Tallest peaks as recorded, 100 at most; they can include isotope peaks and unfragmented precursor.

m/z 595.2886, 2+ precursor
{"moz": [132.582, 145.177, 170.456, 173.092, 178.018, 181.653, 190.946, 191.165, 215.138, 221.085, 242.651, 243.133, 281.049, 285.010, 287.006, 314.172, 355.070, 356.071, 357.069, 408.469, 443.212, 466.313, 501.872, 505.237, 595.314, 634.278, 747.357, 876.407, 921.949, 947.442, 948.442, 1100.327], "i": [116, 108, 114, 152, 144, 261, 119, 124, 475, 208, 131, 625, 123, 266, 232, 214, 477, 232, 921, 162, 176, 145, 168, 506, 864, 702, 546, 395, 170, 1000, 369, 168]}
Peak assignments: 215.138 [a(2)], 243.133 [b(2)], 314.172 [b(3)], 443.212 [b(4)], 505.237 [y(5)], 634.278 [y(6)], 747.357 [y(7)], 876.407 [y(8)], 947.442 [y(9)], 948.442 [y(9) M+1]
Best candidate: LEAEIEGSGER (near certain, 99%)
Precursor mass error: +0.3 ppm
Precursor neutral mass: 1188.563 Da
Order not fixed by the main ion series: L1-E2, G7-R11

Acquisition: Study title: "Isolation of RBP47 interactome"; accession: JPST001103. The biological source of the sample is Arabidopsis thaliana. Proteins were cut into peptides with trypsin. Data were collected on LTQ Orbitrap.